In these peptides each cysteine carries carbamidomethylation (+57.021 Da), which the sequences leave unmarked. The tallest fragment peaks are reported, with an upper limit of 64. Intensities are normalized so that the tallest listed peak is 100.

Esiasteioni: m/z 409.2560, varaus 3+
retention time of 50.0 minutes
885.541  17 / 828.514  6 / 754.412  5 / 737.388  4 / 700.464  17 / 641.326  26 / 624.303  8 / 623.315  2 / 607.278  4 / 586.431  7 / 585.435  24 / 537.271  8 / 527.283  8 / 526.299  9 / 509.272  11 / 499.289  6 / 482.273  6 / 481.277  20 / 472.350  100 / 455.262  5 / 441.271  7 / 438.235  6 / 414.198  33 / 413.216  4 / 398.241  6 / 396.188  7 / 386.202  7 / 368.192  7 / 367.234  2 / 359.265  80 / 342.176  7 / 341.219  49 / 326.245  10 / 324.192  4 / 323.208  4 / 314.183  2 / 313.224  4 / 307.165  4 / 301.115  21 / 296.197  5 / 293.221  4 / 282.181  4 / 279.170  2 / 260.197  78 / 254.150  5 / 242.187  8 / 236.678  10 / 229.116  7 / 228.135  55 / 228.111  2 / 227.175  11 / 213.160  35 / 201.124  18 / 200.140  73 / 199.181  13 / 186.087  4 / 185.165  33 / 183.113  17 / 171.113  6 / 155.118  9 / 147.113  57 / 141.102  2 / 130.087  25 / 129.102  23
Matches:
  NLIGGADIIVIK	99%
Formula: C56H100N14O16; Calculated mass: 1224.7442 Da; Backbone bonds with an ion: 10 of 11; Source protein: Rho-related BTB domain-containing protein 3 (RHOBTB3, O94955); Location: 88-99; Organism: Homo sapiens
Assigned peaks: 147.113 = y1 | 260.197 = y2 | 359.265 = y3 | 472.350 = y4 | 236.678 = y4^2 | 585.435 = y5 | 293.221 = y5^2 | 700.464 = y6 | 828.514 = y8 | 885.541 = y9 | 228.135 = b2 | 341.219 = b3 | 398.241 = b4 | 455.262 = b5 | 526.299 = b6 | 641.326 = b7 | 754.412 = b8 | 129.102 = y1-H2O | 130.087 = y1-NH3 | 242.187 = y2-H2O | 323.208 = b3-H2O | 324.192 = b3-NH3 | 438.235 = b5-NH3 | 509.272 = b6-NH3 | 623.315 = b7-H2O | 624.303 = b7-NH3 | 737.388 = b8-NH3 | 200.140 = a2 | 313.224 = a3 | 171.113 = IG internal | 185.165 = IV-CO internal | 186.087 = GGA internal | 199.181 = LI-CO internal | 213.160 = IV internal | 227.175 = LI internal | 301.115 = GGAD internal | 326.245 = IIV internal | 441.271 = DIIV internal

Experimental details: The sample was sourced from Homo sapiens. Proteins were cut into peptides with trypsin. Fragmented using HCD.